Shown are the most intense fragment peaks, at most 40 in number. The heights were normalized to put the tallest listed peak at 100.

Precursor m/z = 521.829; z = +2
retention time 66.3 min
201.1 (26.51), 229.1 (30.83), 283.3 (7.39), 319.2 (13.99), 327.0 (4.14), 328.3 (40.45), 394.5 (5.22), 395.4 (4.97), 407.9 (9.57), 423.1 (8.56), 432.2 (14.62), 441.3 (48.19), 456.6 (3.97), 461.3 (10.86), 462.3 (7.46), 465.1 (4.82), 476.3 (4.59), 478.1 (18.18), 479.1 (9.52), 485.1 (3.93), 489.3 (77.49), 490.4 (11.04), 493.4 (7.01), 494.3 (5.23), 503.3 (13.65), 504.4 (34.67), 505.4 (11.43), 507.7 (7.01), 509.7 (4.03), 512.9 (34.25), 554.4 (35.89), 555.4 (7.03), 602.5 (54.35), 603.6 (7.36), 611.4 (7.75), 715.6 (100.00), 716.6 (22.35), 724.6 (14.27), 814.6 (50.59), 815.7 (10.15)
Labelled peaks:
715.6: y7
489.3: y5
602.5: y6
814.6: y8
441.3: b4
328.3: b3
554.4: b5
512.9: p-H2O++
229.1: b2
201.1: a2 or y2-NH3
716.6: y7 M+1
432.2: y4
724.6: b7
319.2: y3
490.4: y5 M+1
815.7: y8 M+1
407.9: y8++
611.4: b6
603.6: y6 M+1
555.4: b5 M+1
Sequence: DLVLIGITAK (99%)
Mods: none
Chemical formula: C48H87N11O14
Matched intensity: 78%
Bonds covered: 6 of 9
Order taken from the database: D1-L2, T8-K10

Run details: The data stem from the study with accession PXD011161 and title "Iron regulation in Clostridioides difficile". Sample species: Clostridioides difficile 050-P50-2011. The digestion used trypsin. The measurements used LTQ Orbitrap Elite as the mass spectrometer and CID for fragmentation. Low-resolution MS/MS; allow 0.5 m/z on fragment masses.